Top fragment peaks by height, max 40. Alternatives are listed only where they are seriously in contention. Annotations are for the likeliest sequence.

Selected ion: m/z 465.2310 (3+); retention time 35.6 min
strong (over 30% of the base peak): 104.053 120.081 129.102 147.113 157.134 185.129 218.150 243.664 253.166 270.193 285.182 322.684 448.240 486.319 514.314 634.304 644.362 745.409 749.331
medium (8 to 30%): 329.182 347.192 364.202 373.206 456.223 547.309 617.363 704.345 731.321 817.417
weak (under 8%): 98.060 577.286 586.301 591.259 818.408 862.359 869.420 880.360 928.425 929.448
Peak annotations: y(1) at 147.11, y(2) at 218.15, y(3) at 347.19, y(4) at 448.24, y(5) at 577.29, y(6) at 634.30, y(7) at 749.33, b(2) at 270.19, b(4) at 514.31, y(1)-H2O at 129.10, y(3)-H2O at 329.18, y(7)-H2O at 731.32, y(8)-H2O at 862.36, b(2)-NH3 at 253.17, a(4) at 486.32, Imm-M at 104.05, Imm-F at 120.08
Interpretation: LRPFMDGETEAK - very strong
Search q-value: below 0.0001 | Precursor neutral mass: 1392.671 Da

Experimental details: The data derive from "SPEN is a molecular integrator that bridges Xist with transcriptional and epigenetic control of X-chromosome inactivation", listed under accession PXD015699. Sample origin: Mus musculus. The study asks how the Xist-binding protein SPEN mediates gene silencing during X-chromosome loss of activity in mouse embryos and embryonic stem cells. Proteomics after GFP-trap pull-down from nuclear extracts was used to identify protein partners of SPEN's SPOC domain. Experimental condition: material: nuclear extract; extract: GFP-trap immunoprecipitate. Enzyme: trypsin. Spectra were recorded on Q Exactive HF-X using HCD fragmentation.